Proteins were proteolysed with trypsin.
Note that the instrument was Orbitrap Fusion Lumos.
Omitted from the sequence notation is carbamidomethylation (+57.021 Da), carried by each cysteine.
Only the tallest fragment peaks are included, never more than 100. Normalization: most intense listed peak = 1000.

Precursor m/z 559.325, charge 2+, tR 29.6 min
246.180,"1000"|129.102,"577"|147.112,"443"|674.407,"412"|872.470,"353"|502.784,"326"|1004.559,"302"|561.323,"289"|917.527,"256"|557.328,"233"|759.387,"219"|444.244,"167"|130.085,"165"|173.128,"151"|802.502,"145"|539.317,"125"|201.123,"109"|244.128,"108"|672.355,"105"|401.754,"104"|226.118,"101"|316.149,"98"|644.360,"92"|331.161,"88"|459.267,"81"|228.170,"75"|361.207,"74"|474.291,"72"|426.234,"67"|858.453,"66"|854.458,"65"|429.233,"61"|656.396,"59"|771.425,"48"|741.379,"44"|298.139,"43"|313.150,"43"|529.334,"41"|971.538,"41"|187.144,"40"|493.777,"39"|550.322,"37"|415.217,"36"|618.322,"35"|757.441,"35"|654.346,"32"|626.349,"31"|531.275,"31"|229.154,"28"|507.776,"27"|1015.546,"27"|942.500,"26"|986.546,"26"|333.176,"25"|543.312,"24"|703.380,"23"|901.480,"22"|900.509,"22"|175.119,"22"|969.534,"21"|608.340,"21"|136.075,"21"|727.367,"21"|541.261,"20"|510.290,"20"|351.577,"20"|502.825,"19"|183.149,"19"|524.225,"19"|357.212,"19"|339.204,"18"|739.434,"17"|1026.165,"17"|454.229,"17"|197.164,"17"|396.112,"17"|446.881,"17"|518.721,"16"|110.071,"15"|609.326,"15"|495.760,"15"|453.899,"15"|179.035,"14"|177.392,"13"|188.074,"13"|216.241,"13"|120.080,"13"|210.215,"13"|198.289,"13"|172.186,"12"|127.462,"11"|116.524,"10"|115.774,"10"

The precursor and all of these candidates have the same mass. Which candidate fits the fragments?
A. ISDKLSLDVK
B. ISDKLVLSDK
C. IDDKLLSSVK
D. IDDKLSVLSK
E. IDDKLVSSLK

A.

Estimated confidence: firm, 99%
Fragment annotation:
ion	m/z
y1-H2O	129.102
y1-NH3	130.085
y1	147.112
a2	173.128
b2	201.123
y2-H2O	228.170
y2-NH3	229.154
DK internal	244.128
y2	246.180
b3-H2O	298.139
SDK-H2O internal	313.150
b3	316.149
SDK internal	331.161
DKL internal	357.212
y3	361.207
y7^2	401.754
SLDV internal	415.217
b4-H2O	426.234
LSLD internal	429.233
b4	444.244
y8^2	459.267
y4	474.291
y9-H2O^2	493.777
y9^2	502.784
a5	529.334
b5-H2O	539.317
y5-H2O	543.312
p-H2O^2	550.322
b5	557.328
y5	561.323
b6-H2O	626.349
b6	644.360
y6-H2O	656.396
y6	674.407
b7-H2O	739.434
b7	757.441
y7	802.502
b8-H2O	854.458
b8	872.470
y8-NH3	900.509
y8	917.527
b9	971.538
y9-H2O	986.546
y9	1004.559